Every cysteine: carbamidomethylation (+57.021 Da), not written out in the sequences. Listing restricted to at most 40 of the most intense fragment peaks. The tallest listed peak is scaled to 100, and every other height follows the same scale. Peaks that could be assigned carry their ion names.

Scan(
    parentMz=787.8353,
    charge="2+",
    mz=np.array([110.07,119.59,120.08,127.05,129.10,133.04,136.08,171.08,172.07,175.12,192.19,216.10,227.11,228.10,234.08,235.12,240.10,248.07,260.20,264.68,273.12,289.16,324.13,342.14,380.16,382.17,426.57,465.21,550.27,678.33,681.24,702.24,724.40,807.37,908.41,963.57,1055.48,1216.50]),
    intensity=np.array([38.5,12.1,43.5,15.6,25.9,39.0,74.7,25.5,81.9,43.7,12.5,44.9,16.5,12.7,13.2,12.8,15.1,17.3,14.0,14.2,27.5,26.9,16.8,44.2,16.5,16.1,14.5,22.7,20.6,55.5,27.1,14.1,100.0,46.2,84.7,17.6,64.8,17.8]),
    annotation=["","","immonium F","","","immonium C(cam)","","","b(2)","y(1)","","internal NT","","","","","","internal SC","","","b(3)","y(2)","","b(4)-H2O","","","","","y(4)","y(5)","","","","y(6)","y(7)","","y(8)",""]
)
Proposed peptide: GNTSCFTEQNFNR
How sure: 99%
PTMs: only the fixed ones
Chemical formula: C64H95N21O24S
Calculated monoisotopic mass: 1573.6580 Da
Error: -1.2 ppm
Intensity explained: 53%
Bond coverage: 9 of 12
Measured neutral mass: 1573.656 Da

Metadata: Digestion was done with trypsin. The data come from Q Exactive. Where isotope peaks gave a fragment's charge, it was converted to its singly charged m/z.